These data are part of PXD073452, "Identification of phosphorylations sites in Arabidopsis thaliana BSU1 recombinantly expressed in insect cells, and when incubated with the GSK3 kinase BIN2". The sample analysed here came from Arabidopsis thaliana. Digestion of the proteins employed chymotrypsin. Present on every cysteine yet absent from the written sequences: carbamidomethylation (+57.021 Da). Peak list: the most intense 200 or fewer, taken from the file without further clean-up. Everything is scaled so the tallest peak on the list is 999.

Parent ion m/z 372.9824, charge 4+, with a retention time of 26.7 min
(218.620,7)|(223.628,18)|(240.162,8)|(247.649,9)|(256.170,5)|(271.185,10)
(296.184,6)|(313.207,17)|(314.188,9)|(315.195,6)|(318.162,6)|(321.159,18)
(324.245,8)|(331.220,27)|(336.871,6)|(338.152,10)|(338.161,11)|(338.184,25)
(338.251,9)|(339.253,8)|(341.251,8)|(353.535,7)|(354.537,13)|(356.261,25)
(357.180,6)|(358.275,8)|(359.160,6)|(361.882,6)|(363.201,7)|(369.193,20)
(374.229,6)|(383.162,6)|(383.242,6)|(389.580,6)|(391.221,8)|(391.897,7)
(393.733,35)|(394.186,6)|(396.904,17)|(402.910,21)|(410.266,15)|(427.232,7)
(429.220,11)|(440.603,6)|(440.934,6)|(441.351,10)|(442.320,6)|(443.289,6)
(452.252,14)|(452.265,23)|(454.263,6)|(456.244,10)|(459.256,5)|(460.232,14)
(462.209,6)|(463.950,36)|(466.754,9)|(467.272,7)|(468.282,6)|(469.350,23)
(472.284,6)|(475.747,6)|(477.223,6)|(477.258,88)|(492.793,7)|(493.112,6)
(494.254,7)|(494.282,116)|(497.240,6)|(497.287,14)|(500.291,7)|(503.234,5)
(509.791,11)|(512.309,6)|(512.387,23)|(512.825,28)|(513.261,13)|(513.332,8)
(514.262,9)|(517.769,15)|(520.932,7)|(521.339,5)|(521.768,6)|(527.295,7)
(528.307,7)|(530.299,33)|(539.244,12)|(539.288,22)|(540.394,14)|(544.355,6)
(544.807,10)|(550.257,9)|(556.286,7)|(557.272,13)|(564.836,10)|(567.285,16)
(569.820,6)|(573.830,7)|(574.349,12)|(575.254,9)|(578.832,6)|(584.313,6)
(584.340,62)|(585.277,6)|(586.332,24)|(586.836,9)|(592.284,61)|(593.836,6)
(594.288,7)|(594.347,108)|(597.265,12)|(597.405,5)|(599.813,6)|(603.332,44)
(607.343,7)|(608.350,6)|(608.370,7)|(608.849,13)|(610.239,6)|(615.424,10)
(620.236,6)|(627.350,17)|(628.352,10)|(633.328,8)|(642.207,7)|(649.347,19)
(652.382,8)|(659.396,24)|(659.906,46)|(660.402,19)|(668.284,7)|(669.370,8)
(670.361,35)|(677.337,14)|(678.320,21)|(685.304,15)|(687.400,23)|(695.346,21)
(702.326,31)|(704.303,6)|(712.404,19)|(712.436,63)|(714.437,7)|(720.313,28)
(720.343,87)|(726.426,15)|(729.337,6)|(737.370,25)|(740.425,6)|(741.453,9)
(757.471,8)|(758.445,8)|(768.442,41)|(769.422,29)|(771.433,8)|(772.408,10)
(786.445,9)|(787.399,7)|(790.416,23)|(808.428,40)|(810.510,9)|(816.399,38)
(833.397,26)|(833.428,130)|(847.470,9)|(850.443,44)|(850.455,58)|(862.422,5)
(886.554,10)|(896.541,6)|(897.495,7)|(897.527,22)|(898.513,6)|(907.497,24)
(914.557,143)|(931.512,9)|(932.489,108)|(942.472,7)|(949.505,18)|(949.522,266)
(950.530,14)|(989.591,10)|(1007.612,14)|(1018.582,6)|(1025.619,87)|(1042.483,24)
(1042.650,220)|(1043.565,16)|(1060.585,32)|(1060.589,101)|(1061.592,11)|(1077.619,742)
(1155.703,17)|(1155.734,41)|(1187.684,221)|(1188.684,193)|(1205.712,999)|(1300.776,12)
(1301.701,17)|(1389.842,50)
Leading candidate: VAIKKVLQDRRY, very strong
PTMs: none; Matched intensity: 50%; Neutral mass: 1487.900 Da; Order not fixed by the main ion series: Q8-D9, R11-Y12
Assignments: y3²⁺ at 247.649 | y2-NH3 at 321.159 | y2 at 338.184 | internal-LQD at 357.180 | y5²⁺ at 369.193 | internal-VLQD at 456.244 | y11³⁺ at 463.950 | y7-NH3²⁺ at 466.754 | internal-IKKV at 469.350 | y3-NH3 at 477.258 | y3 at 494.282 | b5 at 540.394 | y4-NH3 at 592.284 | y10²⁺ at 659.906 | y10²⁺+i at 660.402 | y5-NH3 at 720.343 | y5 at 737.370 | y6-NH3 at 833.428 | y6 at 850.455 | y7-H2O at 931.512 | y7-NH3 at 932.489 | y7 at 949.522 | y7+i at 950.530 | y8-NH3 at 1060.589 | y8-NH3+i at 1061.592 | y8 at 1077.619 | y9 at 1205.712 | y10-H2O at 1300.776 | y11 at 1389.842